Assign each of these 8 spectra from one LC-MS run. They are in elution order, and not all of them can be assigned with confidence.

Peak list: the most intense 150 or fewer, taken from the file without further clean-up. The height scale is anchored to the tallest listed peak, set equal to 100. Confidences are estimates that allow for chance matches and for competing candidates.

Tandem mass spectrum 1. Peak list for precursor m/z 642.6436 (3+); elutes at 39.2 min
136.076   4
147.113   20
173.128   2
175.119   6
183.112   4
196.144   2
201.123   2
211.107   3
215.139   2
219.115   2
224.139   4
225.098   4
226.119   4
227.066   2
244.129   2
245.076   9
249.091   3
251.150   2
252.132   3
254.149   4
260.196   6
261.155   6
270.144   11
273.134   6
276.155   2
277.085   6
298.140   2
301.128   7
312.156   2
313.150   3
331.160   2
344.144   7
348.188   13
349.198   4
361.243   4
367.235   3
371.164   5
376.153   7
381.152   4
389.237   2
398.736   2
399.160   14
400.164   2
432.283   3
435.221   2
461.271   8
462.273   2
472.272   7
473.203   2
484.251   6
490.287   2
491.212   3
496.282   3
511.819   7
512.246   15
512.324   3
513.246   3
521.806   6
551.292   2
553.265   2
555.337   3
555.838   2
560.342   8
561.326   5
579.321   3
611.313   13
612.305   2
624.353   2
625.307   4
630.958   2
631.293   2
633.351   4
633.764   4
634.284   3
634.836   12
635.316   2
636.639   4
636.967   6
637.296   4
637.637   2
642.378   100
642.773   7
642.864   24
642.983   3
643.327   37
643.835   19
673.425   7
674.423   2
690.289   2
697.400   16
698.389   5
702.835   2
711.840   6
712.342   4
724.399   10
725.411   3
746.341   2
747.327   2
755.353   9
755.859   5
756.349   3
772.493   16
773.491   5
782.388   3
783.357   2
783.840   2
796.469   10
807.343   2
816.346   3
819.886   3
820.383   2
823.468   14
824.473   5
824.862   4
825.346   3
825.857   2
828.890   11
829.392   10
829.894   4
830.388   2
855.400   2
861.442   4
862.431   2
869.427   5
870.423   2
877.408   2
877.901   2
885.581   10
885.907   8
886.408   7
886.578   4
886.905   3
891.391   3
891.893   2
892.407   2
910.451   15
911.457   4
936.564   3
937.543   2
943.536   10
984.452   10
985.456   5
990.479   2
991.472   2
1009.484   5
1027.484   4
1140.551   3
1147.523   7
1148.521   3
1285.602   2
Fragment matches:
mz,ion
147.113,y1 +K
260.196,y2 +I
361.243,y3 +T
490.287,y4 +E
561.326,y5 +A
698.389,y6 +H
861.442,y7 +Y
990.479,y8 +E
1285.602,y11 +GTH
711.840,y12^2 +H
755.353,y13^2 +S
828.890,y14^2 +F
270.144,b2 +[Acetyl]-LN
472.272,y4-H2O
702.835,y12-H2O^2
746.341,y13-H2O^2
819.886,y14-H2O^2
877.408,y15-NH3^2
252.132,b2-H2O
312.156,b5-H2O^2
824.862,b14-H2O^2
825.346,b14-NH3^2
636.639,precursor-H2O^3
636.967,precursor-NH3^3
136.076,immonium Y
637.296,precursor-NH3^3 M+1
712.342,y12^2 M+1
755.859,y13^2 M+1
820.383,y14-H2O^2 M+1
829.392,y14^2 M+1
829.894,y14^2 M+2
Interpretation: [Acetyl]-LNFSHGTHEYHAETIK
Match probability: 85%
Calculated monoisotopic mass: 1924.9068 Da | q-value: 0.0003 | Species: Mus musculus | Neutral mass: 1924.909 Da

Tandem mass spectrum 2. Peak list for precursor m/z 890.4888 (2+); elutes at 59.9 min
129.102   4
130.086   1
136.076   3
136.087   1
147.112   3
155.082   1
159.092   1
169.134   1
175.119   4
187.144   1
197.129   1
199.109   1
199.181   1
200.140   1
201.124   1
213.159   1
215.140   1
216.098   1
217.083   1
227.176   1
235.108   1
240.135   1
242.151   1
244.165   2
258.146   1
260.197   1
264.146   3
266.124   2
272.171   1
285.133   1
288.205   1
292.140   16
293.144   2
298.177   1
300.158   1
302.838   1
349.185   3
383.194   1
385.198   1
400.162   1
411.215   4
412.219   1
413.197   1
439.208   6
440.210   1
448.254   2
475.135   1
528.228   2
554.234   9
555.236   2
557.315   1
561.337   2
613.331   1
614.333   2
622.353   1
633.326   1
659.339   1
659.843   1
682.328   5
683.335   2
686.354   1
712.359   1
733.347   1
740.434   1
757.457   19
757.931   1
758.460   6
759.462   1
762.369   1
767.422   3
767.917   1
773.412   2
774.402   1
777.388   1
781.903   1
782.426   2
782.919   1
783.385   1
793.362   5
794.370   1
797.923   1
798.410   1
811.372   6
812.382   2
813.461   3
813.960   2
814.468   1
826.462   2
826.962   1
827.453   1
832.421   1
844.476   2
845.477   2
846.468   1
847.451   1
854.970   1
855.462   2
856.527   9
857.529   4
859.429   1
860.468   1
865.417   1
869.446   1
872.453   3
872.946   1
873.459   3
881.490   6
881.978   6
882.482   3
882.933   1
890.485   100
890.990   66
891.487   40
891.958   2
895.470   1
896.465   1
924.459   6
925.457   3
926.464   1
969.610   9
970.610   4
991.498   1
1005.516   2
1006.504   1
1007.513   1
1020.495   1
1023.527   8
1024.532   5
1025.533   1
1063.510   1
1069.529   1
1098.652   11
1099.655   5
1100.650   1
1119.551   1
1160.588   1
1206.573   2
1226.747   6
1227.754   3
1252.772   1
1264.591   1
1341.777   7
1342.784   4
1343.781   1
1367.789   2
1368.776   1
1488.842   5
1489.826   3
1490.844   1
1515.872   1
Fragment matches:
mz,ion
175.119,y1 +R
349.185,y3 +SS
448.254,y4 +V
561.337,y5 +L
757.457,y7 +PV
856.527,y8 +V
969.610,y9 +I
1098.652,y10 +E
1226.747,y11 +K
1341.777,y12 +D
1488.842,y13 +F
813.461,y14^2 +H
155.082,b2 +[Delta:H(2)C(2)]-AG
292.140,b3 +H
439.208,b4 +F
554.234,b5 +D
682.328,b6 +K
811.372,b7 +E
924.459,b8 +I
1023.527,b9 +V
740.434,y7-NH3
793.362,b7-H2O
1005.516,b9-H2O
1006.504,b9-NH3
264.146,a3
411.215,a4
896.465,a8
881.490,precursor-H2O^2
881.978,precursor-NH3^2
169.134,internal VP-CO
197.129,internal VP
213.159,internal IV
240.135,internal KE-H2O
258.146,internal KE
285.133,internal HF
400.162,internal HFD
293.144,b3 M+1
412.219,a4 M+1
440.210,b4 M+1
555.236,b5 M+1
683.335,b6 M+1
758.460,y7 M+1
759.462,y7 M+2
794.370,b7-H2O M+1
812.382,b7 M+1
813.960,y14^2 M+1
814.468,y14^2 M+2
857.529,y8 M+1
882.482,precursor-NH3^2 M+1
925.457,b8 M+1
926.464,b8 M+2
970.610,y9 M+1
1007.513,b9-NH3 M+1
1024.532,b9 M+1
1025.533,b9 M+2
1099.655,y10 M+1
1100.650,y10 M+2
1227.754,y11 M+1
1342.784,y12 M+1
1343.781,y12 M+2
Interpretation: [Delta:H(2)C(2)]-AGHFDKEIVPVLVSSR
Match probability: 85%
Calculated monoisotopic mass: 1778.9679 Da | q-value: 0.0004 | Neutral mass: 1778.963 Da

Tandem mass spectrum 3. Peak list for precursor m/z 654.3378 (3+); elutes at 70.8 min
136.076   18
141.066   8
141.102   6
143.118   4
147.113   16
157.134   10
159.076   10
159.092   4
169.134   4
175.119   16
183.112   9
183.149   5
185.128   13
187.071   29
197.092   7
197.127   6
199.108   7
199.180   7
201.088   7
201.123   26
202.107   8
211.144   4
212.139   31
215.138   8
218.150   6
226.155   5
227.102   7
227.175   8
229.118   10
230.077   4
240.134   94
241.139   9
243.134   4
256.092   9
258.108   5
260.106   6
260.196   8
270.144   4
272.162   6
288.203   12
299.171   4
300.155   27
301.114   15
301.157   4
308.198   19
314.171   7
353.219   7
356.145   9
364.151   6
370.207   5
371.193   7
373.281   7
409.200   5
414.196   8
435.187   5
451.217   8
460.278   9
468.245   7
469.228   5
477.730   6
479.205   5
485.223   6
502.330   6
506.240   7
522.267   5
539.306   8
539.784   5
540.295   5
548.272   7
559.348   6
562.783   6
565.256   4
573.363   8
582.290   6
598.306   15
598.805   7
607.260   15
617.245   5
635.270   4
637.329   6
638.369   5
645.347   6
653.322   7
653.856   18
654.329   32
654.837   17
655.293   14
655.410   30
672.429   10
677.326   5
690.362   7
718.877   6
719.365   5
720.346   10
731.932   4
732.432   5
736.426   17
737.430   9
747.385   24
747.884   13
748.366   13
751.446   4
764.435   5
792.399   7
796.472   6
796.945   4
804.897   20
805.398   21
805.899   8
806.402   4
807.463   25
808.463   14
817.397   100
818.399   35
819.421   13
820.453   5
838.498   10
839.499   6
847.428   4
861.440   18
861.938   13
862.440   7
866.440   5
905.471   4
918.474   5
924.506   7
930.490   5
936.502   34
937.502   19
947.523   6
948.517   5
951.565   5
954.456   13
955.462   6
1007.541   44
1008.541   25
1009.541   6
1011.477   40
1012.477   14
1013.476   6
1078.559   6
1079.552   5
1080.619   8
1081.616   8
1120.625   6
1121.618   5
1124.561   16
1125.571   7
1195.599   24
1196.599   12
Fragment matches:
mz,ion
175.119,y1 +R
479.205,y4 +SGC[Carbamidomethyl]
607.260,y6 +GA
720.346,y7 +L
817.397,y8 +P
409.200,y8^2
954.456,y9 +H
477.730,y9^2
1011.477,y10 +G
506.240,y10^2
1124.561,y11 +L
562.783,y11^2
1195.599,y12 +A
598.306,y12^2
690.362,y14^2 +AI
718.877,y15^2 +G
747.385,y16^2 +G
804.897,y17^2 +D
861.440,y18^2 +I
240.134,b2 +[Delta:H(2)C(2)]-VN
353.219,b3 +I
468.245,b4 +D
582.290,b6 +GG
1007.541,b11
451.217,b4-NH3
565.256,b6-NH3
212.139,a2
141.066,internal AS-H2O
157.134,internal AI-CO
159.076,internal AS
183.149,internal PL-CO
185.128,internal AI
201.123,internal ID-CO
211.144,internal PL
229.118,internal ID
230.077,internal DGG
299.171,internal GGAI
301.114,internal DGGA
241.139,b2 M+1
598.805,y12^2 M+1
747.884,y16^2 M+1
805.398,y17^2 M+1
805.899,y17^2 M+2
806.402,y17^2 M+3
818.399,y8 M+1
861.938,y18^2 M+1
862.440,y18^2 M+2
955.462,y9 M+1
1008.541,b11 M+1
1009.541,b11 M+2
1012.477,y10 M+1
1013.476,y10 M+2
1125.571,y11 M+1
1196.599,y12 M+1
Interpretation: [Delta:H(2)C(2)]-VNIDGGAIALGHPLGASGC[Carbamidomethyl]R
Match probability: 80%
Neutral mass: 1959.992 Da

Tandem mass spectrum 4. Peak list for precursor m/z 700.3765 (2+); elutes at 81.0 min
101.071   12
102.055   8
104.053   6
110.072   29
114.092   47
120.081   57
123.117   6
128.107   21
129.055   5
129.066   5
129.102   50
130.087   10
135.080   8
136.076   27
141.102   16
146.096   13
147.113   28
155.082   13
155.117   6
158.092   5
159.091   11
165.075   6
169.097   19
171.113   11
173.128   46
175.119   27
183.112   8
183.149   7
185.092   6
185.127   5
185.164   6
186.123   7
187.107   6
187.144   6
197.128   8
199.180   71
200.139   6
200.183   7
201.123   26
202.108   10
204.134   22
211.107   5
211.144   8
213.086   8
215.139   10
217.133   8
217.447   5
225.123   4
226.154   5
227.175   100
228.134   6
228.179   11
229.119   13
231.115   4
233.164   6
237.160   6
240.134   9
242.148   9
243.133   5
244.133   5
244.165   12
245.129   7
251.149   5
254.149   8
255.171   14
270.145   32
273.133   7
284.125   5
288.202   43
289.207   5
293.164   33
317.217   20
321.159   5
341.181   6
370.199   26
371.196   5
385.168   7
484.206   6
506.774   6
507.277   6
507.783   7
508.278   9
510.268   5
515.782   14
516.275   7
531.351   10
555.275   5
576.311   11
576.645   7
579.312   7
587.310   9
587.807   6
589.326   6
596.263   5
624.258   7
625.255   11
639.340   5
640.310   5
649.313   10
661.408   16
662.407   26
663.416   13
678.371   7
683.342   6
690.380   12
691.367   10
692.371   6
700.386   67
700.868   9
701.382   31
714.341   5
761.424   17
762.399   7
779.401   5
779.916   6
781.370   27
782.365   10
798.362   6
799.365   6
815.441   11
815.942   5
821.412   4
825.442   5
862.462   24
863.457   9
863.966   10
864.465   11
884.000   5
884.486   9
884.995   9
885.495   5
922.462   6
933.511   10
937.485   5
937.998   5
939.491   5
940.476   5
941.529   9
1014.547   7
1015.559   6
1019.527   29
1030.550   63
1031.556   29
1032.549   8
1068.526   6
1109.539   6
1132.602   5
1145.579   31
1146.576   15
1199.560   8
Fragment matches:
mz,ion
175.119,y1 +R
288.202,y2 +L
589.326,y5 +SVD
690.380,y6 +T
761.424,y7 +A
862.462,y8 +T
933.511,y9 +A
1030.550,y10 +P
515.782,y10^2
1145.579,y11 +D
255.171,b2 +[Acetyl]-VI
370.199,b3 +D
639.340,b6 +PAT
158.092,y1-NH3
506.774,y10-H2O^2
237.160,b2-H2O
114.092,a1
227.175,a2
691.367,precursor-H2O^2
270.145,internal PAT
284.125,internal DPA
341.181,internal PATA
228.179,a2 M+1
289.207,y2 M+1
507.277,y10-H2O^2 M+1
507.783,y10-H2O^2 M+2
1031.556,y10 M+1
1146.576,y11 M+1
Interpretation: [Acetyl]-VIDPATATSVDLR
Match probability: 80%
Neutral mass: 1398.738 Da

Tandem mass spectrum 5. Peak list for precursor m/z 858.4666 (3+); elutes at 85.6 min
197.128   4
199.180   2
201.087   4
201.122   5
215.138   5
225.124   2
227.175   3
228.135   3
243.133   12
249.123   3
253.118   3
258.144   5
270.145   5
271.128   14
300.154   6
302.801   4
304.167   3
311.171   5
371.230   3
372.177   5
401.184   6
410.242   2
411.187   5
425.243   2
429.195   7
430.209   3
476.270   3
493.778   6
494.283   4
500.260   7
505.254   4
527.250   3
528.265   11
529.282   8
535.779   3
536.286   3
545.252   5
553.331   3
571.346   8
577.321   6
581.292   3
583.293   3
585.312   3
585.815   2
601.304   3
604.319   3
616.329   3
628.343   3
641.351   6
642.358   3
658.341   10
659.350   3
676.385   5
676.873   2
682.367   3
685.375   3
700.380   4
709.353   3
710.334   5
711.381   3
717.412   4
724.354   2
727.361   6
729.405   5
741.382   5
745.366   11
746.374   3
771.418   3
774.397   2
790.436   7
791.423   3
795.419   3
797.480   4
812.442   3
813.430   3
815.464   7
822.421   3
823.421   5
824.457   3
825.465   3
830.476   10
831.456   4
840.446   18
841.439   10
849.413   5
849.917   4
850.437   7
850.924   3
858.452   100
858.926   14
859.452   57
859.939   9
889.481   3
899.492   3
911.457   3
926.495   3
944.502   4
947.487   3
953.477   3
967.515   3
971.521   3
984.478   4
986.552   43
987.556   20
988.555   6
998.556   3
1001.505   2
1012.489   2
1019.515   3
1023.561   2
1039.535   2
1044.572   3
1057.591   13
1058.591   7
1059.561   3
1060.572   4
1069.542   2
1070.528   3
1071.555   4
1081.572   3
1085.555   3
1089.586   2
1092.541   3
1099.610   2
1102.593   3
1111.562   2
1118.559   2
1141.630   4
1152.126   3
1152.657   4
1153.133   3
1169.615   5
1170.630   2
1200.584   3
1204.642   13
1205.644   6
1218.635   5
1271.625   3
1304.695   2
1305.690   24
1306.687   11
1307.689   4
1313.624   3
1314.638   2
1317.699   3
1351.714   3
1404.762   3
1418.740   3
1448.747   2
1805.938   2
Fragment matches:
mz,ion
476.270,y4
577.321,y5 +T
676.385,y6 +V
790.436,y7 +N
889.481,y8 +V
986.552,y9 +P
493.778,y9^2
1057.591,y10 +A
1204.642,y11 +F
1305.690,y12 +T
1404.762,y13 +V
1023.561,y19^2
1152.126,y22^2 +TGV
271.128,b2 +[Acetyl]-VE
372.177,b3 +T
429.195,b4 +G
528.265,b5 +V
641.351,b6 +L
535.779,b10^2
1169.615,b11 +V
585.312,b11^2
685.375,b13^2 +VT
253.118,b2-H2O
411.187,b4-H2O
425.243,b8-NH3^2
1351.714,b13-H2O
243.133,a2
1141.630,a11
258.144,internal TGV
311.171,internal PVN
371.230,internal TGVL
401.184,internal PGM[Oxidation]V
430.209,internal KPGM[Oxidation]
494.283,y9^2 M+1
536.286,b10^2 M+1
585.815,b11^2 M+1
642.358,b6 M+1
987.556,y9 M+1
988.555,y9 M+2
1058.591,y10 M+1
1205.644,y11 M+1
1306.687,y12 M+1
1307.689,y12 M+2
Interpretation: [Acetyl]-VETGVLKPGM[Oxidation]VVTFAPVNVTTEVK
Match probability: 55%
Close rivals: [Acetyl]-VETGVLKP[Oxidation]GMVVTFAPVNVTTEVK - 30%
The fragments leave the site open.
Species: Mus musculus | Neutral mass: 2572.378 Da

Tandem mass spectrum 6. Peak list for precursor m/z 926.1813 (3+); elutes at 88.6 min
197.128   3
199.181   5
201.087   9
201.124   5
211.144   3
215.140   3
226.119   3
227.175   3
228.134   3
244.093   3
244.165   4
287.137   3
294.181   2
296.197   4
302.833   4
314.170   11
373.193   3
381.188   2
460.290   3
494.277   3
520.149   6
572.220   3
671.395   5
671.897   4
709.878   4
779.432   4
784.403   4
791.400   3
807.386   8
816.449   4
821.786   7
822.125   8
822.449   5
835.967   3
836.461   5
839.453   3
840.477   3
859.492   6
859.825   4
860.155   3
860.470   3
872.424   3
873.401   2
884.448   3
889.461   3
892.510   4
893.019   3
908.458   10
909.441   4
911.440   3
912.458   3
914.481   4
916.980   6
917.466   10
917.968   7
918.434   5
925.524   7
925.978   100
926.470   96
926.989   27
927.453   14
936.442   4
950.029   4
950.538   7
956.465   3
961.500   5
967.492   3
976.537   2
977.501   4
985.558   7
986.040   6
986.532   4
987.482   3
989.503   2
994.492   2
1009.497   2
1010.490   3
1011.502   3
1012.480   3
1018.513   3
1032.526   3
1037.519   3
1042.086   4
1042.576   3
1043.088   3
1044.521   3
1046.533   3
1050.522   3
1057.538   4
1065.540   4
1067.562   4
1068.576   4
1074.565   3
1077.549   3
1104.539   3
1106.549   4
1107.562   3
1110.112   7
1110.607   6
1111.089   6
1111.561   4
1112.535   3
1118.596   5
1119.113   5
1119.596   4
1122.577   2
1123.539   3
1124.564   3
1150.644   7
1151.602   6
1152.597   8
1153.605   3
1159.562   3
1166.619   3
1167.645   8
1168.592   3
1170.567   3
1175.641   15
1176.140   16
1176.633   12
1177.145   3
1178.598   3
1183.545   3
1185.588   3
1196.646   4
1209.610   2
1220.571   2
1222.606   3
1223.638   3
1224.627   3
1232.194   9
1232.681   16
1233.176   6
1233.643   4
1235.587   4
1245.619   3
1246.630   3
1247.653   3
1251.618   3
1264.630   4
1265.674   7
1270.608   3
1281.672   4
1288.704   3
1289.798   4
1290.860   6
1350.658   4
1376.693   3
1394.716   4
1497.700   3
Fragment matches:
mz,ion
460.290,y4
671.395,y11^2
779.432,y13^2 +TD
835.967,y14^2 +L
892.510,y15^2 +L
950.029,y16^2 +D
985.558,y17^2 +A
1042.086,y18^2 +L
1118.596,y19^2 +H[Oxidation]
1175.641,y20^2 +N
1232.194,y21^2 +I
821.786,y21^3
1288.704,y22^2 +I
201.087,b2 +AE
314.170,b3 +I
860.470,b15^2
989.503,b17^2 +EE
976.537,y17-H2O^2
1110.112,y19-NH3^2
1166.619,y20-H2O^2
1037.519,b18-NH3^2
381.188,internal INH[Oxidation]
671.897,y11^2 M+1
822.125,y21^3 M+1
836.461,y14^2 M+1
893.019,y15^2 M+1
950.538,y16^2 M+1
1110.607,y19-NH3^2 M+1
1176.140,y20^2 M+1
1176.633,y20^2 M+2
1177.145,y20^2 M+3
Interpretation: AEIINH[Oxidation]LADLLTDQREEILLANKK
Match probability: 40%
Neutral mass: 2775.522 Da

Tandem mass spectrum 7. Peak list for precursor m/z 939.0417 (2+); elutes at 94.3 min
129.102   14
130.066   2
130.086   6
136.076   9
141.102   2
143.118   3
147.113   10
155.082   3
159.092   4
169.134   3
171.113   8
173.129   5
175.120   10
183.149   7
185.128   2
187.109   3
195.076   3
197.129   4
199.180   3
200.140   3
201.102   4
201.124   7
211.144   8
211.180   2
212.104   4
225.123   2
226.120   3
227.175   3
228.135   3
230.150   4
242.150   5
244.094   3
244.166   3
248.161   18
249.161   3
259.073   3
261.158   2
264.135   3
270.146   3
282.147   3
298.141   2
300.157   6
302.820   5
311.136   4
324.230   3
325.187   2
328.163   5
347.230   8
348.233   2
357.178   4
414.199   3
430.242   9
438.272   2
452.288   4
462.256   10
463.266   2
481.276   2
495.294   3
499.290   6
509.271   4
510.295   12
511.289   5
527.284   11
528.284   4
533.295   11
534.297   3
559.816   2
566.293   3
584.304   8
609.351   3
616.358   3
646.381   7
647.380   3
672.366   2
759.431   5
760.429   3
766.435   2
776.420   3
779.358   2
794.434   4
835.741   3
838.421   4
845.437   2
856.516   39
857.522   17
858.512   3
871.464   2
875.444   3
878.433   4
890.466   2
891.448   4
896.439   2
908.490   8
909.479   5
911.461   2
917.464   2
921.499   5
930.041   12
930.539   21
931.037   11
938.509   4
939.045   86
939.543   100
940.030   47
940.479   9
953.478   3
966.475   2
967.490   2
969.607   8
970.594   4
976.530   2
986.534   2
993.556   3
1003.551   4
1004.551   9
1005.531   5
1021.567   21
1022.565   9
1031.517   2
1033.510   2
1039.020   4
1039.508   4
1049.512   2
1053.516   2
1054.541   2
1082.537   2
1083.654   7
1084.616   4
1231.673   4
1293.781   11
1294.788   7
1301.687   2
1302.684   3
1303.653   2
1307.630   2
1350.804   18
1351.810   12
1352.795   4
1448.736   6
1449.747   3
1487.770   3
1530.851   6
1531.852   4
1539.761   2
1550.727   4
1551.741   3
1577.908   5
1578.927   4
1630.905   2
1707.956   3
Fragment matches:
mz,ion
147.113,y1 +K
248.161,y2 +T
347.230,y3 +V
462.256,y4 +D
533.295,y5 +A
646.381,y6 +L
856.516,y8 +PL
969.607,y9 +I
1083.654,y10 +N
1293.781,y12 +PL
1350.804,y13 +G
171.113,b1 +[Acetyl]-K
300.157,b2 +E
357.178,b3 +G
414.199,b4 +G
527.284,b5 +L
584.304,b6 +G
794.434,b8 +PL
908.490,b9 +N
1021.567,b10 +I
511.289,b10^2
559.816,b11^2 +P
616.358,b12^2 +L
1530.851,b15 +LAD
129.102,y1-H2O
130.086,y1-NH3
230.150,y2-H2O
282.147,b2-H2O
509.271,b5-H2O
566.293,b6-H2O
890.466,b9-H2O
891.448,b9-NH3
1003.551,b10-H2O
1004.551,b10-NH3
143.118,a1
499.290,a5
930.041,precursor-H2O^2
930.539,precursor-NH3^2
939.045,precursor^2
155.082,internal GP
173.129,internal VT-CO
183.149,internal PL-CO
185.128,internal LA
199.180,internal LL-CO
200.140,internal LN-CO
201.124,internal VT
211.144,internal PL
227.175,internal LL
228.135,internal LN
244.094,internal EGG
324.230,internal IPL
325.187,internal PLN
438.272,internal PLNI
510.295,internal PLLAD
249.161,y2 M+1
348.233,y3 M+1
528.284,b5 M+1
534.297,y5 M+1
647.380,y6 M+1
857.522,y8 M+1
931.037,precursor-NH3^2 M+1
939.543,precursor^2 M+1
1022.565,b10 M+1
1294.788,y12 M+1
1351.810,y13 M+1
1531.852,b15 M+1
Interpretation: [Acetyl]-KEGGLGPLNIPLLADVTK
Match probability: 90%
Calculated monoisotopic mass: 1876.0670 Da | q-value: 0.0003 | Species: Mus musculus | Neutral mass: 1876.069 Da

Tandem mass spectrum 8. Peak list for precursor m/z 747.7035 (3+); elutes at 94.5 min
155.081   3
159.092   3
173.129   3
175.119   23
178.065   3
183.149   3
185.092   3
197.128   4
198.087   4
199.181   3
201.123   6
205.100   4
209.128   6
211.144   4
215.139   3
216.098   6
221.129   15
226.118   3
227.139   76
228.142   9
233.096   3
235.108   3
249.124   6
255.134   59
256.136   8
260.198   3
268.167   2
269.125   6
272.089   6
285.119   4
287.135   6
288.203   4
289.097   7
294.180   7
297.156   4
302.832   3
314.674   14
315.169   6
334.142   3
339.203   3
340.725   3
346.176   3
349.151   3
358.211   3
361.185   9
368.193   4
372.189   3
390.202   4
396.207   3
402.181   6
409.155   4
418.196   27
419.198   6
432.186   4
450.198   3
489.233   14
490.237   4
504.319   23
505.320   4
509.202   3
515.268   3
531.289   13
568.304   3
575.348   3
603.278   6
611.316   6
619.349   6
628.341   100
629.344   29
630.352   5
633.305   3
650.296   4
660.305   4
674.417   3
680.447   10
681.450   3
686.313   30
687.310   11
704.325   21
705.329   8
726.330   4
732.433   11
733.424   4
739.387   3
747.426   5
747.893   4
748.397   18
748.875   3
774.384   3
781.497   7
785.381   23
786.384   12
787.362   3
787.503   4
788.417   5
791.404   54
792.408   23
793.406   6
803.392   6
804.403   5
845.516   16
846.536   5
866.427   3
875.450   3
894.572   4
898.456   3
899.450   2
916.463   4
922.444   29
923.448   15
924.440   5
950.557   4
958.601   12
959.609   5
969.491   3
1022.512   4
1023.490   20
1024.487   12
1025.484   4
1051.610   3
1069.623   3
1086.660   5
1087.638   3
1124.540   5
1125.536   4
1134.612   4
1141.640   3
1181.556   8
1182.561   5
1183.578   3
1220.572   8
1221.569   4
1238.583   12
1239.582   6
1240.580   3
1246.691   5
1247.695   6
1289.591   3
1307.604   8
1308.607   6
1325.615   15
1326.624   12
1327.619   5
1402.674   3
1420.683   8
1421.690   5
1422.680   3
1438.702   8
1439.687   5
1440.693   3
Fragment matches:
mz,ion
175.119,y1 +R
361.185,y3 +AD
531.289,y5 +GI
628.341,y6 +P
314.674,y6^2
791.404,y7 +Y
396.207,y7^2
922.444,y8 +M
1023.490,y9 +T
1124.540,y10 +T
1181.556,y11 +G
1238.583,y12 +G
1325.615,y13 +S
1438.702,y14 +L
255.134,b2 +[Delta:H(2)C(2)]-DL
418.196,b3 +Y
489.233,b4 +A
603.278,b5 +N
704.325,b6 +T
803.392,b7 +V
611.316,y6-NH3
774.384,y7-NH3
1220.572,y12-H2O
1307.604,y13-H2O
1420.683,y14-H2O
686.313,b6-H2O
785.381,b7-H2O
227.139,a2
390.202,a3
155.081,internal PG
173.129,internal TV-CO
198.087,internal NT-H2O
201.123,internal TV
205.100,internal TM-CO
216.098,internal NT
233.096,internal TM
235.108,internal YA
268.167,internal PGI
269.125,internal ANT-H2O
287.135,internal ANT
334.142,internal TTM
339.203,internal PGIA
349.151,internal YAN
450.198,internal YANT
228.142,a2 M+1
256.136,b2 M+1
419.198,b3 M+1
490.237,b4 M+1
629.344,y6 M+1
630.352,y6 M+2
687.310,b6-H2O M+1
705.329,b6 M+1
786.384,b7-H2O M+1
792.408,y7 M+1
793.406,y7 M+2
804.403,b7 M+1
923.448,y8 M+1
1024.487,y9 M+1
1025.484,y9 M+2
1125.536,y10 M+1
1182.561,y11 M+1
1221.569,y12-H2O M+1
1239.582,y12 M+1
1240.580,y12 M+2
1308.607,y13-H2O M+1
1326.624,y13 M+1
1327.619,y13 M+2
1421.690,y14-H2O M+1
Interpretation: [Delta:H(2)C(2)]-DLYANTVLSGGTTMYPGIADR
Match probability: 45%
Close rivals: [Delta:H(2)C(2)]-DLYANTVLSGGTTMYPGLADR - 45%
The I/L forms fit the peaks equally well.
Neutral mass: 2240.089 Da

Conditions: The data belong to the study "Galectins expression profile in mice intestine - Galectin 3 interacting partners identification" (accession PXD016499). Sample: Mus musculus. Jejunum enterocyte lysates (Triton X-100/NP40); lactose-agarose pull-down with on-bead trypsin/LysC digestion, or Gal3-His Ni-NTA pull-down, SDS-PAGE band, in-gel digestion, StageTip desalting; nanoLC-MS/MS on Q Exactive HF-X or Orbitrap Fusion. Recorded for this sample: strain: C57BL/6; material: jejunum enterocytes. Proteolysis was carried out with trypsin. Fragmentation mode: HCD.